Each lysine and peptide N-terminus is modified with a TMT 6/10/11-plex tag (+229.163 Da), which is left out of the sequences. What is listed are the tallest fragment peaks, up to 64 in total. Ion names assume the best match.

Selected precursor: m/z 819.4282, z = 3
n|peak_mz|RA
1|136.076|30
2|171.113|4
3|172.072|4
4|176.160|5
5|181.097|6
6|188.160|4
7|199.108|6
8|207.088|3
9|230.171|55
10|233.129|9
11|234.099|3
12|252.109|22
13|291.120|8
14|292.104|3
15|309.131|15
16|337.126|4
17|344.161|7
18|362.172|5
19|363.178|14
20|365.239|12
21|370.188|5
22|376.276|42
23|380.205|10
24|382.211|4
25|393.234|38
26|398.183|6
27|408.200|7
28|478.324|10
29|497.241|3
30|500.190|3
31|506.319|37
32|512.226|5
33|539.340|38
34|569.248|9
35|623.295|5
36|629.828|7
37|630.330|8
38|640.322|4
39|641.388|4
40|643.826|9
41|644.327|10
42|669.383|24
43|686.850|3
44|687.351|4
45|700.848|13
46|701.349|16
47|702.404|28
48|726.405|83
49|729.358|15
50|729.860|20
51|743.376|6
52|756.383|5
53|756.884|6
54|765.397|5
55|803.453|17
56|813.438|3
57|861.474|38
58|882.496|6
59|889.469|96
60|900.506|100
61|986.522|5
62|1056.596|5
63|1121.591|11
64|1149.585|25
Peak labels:
* 376.28 = y1
* 539.34 = y2
* 702.40 = y3
* 803.45 = y4
* 900.51 = y5
* 1056.60 = y7
* 393.23 = b1
* 506.32 = b2
* 669.38 = b3
* 726.41 = b4
* 889.47 = b5
* 986.52 = b6
* 1149.59 = b7
* 643.83 = b8²⁺
* 700.85 = b9²⁺
* 729.36 = b10²⁺
* 882.50 = y5-H2O
* 365.24 = a1
* 478.32 = a2
* 641.39 = a3
* 861.47 = a5
* 1121.59 = a7
* 171.11 = int. PT-CO
* 172.07 = int. NG
* 181.10 = int. PT-H2O
* 199.11 = int. PT
* 252.11 = int. HN
* 309.13 = int. HNG
* 344.16 = int. PTY-H2O
* 362.17 = int. PTY
* 398.18 = int. PYH
* 408.20 = int. HNGV
* 497.24 = int. IYGY
* 512.23 = int. PYHN
* 569.25 = int. PYHNG
* 136.08 = Imm-Y
* 230.17 = intact tag
* 644.33 = b8²⁺ M+1
* 701.35 = b9²⁺ M+1
* 729.86 = b10²⁺ M+1
Suggested sequence: YIYGYPYHNGVPTYYK
Estimated confidence: very strong
Formula: C115[13C]8H168N22[15N]2O29
Theoretical neutral mass: 2455.2618 Da
Mass error: +0.4 ppm
Bond coverage: 15 of 15
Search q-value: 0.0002

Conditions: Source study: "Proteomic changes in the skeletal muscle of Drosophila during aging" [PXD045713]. Organism: Drosophila melanogaster. The study asks how the skeletal muscle proteome of Drosophila changes with age, as part of work on the ubiquitin-conjugating enzyme UBE2D/eff in proteostasis. Thoraces from young (1-week) and old (8-week) male w1118 flies (5 biological replicates each) were TMT-labelled, pooled and fractionated, so every run holds all samples. Experimental condition: run type: fraction series; strain: w1118; material: thorax (skeletal muscle), male; mixed conditions: age 1 week and 8 weeks; fraction: 11. enzyme=trypsin. Fragmentation was carried out by HCD, with Orbitrap Fusion as the instrument.